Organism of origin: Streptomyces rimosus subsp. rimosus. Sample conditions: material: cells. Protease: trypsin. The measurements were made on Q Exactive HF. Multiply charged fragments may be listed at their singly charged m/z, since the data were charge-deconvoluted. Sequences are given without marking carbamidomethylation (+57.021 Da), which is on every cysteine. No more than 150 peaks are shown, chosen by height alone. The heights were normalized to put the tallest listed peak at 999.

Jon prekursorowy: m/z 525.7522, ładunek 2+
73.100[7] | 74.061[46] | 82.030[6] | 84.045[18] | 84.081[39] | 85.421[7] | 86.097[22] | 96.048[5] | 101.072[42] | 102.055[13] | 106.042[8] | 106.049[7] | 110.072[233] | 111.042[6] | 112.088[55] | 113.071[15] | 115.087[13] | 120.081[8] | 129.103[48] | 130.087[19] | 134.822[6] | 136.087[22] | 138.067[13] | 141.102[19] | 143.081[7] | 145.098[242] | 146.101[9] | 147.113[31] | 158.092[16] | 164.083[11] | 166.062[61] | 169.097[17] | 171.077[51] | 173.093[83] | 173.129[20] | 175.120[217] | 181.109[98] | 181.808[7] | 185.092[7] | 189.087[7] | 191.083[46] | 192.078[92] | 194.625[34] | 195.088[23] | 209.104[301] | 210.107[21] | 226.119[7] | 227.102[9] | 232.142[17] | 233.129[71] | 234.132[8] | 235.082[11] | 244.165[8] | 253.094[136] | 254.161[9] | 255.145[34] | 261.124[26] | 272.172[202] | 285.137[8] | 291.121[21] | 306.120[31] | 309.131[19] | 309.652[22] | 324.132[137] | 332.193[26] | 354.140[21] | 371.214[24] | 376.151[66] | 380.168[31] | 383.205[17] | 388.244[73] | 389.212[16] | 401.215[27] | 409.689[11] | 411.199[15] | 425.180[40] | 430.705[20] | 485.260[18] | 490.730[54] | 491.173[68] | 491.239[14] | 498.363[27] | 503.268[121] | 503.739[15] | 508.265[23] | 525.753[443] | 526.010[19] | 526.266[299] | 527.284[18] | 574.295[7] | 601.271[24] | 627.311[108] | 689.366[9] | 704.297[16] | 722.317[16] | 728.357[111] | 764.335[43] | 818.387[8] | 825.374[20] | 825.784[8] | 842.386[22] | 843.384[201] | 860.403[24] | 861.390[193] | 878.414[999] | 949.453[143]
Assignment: TAPYDDGRR
Certainty: high, 99%
Molecular formula: C43H67N15O16
Calculated monoisotopic mass: 1049.4890 Da
Explained intensity: 48%
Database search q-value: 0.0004
Protein's organism: Streptomyces rimosus
Peak annotations:
a1: 74.061
R-NH3 immonium: 112.088
internal-AP-CO: 141.102
a2: 145.098
a2+i: 146.101
y1-NH3: 158.092
internal-AP: 169.097
b2: 173.093
y1: 175.120
internal-PY-CO: 233.129
internal-PY-CO+i: 234.132
internal-PY: 261.124
y5(2+): 309.652
y3-NH3: 371.214
internal-PYD: 376.151
y3: 388.244
y7-H2O(2+): 430.705
y4-H2O: 485.260
y4: 503.268
prec(2+): 525.753
y5-NH3: 601.271
y6-NH3: 764.335
y7-H2O: 860.403
y7-NH3: 861.390
y7: 878.414
y8: 949.453